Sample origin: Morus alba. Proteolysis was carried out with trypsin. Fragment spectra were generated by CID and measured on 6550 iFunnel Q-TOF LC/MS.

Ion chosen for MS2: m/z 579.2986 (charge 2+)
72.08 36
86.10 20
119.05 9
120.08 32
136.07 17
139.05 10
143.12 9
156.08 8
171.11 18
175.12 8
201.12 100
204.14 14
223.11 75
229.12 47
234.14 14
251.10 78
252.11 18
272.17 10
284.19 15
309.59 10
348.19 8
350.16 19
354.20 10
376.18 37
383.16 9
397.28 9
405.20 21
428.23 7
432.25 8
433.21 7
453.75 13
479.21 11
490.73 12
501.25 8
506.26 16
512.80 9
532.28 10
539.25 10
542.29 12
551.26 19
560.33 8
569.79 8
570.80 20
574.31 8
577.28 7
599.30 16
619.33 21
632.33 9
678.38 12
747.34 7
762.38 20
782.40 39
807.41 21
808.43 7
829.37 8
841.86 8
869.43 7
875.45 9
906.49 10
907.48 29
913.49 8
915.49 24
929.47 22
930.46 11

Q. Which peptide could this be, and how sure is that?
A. DIFYITGNSK, 0.99

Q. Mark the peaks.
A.
ion	m/z
immonium L/I	86.10
immonium F	120.08
immonium Y	136.07
a2	201.12
b2	229.12
y2	234.14
y3	348.19
b3	376.18
y4	405.20
y5	506.26
b4	539.25
y6	619.33
y7	782.40
y8	929.47

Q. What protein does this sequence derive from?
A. Endoplasmin homolog (L484_021880, W9SBY5, Morus notabilis), residues 566 to 575.